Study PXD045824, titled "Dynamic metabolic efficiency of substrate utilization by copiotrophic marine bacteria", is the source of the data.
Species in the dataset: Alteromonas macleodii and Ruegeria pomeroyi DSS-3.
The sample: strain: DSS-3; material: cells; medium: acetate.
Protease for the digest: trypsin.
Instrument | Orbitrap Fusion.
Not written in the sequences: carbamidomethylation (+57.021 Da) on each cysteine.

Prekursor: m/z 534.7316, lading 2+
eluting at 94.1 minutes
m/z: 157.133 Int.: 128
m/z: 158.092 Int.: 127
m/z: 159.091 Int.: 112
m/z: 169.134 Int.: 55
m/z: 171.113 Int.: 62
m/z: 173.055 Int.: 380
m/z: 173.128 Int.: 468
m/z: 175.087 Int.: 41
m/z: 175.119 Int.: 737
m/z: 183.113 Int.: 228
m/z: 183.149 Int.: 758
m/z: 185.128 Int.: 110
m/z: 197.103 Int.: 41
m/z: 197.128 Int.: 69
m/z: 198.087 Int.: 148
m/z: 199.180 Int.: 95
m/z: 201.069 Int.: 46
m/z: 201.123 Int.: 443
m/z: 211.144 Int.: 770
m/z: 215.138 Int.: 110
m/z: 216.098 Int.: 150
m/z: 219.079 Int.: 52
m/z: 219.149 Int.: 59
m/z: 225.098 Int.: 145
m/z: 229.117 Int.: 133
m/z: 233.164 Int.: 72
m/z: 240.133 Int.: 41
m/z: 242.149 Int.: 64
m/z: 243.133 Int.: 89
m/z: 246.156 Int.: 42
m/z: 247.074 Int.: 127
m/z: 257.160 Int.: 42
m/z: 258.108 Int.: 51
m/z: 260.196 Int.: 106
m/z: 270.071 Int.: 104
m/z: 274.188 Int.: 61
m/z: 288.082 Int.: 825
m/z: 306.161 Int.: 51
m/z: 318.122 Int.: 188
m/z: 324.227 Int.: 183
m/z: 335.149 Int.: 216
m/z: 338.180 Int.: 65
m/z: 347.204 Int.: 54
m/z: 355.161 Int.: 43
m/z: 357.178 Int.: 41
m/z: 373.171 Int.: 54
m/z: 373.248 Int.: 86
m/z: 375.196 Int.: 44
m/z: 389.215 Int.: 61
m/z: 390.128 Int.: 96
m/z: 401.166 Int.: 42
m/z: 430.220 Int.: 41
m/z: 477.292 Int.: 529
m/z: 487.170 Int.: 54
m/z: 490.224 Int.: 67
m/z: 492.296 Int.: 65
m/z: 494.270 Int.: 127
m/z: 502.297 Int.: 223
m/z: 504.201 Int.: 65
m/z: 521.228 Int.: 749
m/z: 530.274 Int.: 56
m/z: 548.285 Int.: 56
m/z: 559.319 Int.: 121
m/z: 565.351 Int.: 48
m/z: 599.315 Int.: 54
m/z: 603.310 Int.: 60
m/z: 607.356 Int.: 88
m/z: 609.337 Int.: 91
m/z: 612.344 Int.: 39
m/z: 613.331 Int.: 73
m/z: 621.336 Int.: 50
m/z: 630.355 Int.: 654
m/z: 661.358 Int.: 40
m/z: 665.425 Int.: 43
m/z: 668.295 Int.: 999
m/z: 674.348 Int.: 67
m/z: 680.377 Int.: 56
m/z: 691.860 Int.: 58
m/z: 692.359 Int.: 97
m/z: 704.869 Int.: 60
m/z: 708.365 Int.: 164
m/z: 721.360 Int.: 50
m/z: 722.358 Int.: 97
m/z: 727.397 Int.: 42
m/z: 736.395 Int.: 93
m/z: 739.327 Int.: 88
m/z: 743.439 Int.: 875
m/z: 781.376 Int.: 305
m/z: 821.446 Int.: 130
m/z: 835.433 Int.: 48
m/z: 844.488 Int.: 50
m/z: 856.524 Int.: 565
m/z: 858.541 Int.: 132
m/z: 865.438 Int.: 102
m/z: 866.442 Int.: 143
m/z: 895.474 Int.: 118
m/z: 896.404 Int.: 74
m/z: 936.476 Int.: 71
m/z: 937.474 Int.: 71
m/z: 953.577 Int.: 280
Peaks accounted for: y1-17 158.092 | imm. W 159.091 | b2 173.055 | y1 175.119 | b3-18 270.071 | b3 288.082 | y2-17 318.122 | y2 335.149 | a4 373.171 | b4 401.166 | y3-17 504.201 | y3 521.228 | y4 668.295 | y5 781.376 | y6 896.404
Likeliest peptide: DGDLFWCR [99%]
Theoretical neutral mass: 1067.4495 Da
Another precursor seems to contribute: IPLIQEVVR (2+), giving b2 211.144 | y2 274.188 | b3 324.227 | y4 502.297 | y5 630.355 | y6 743.439 | y7 856.524 | y8 953.577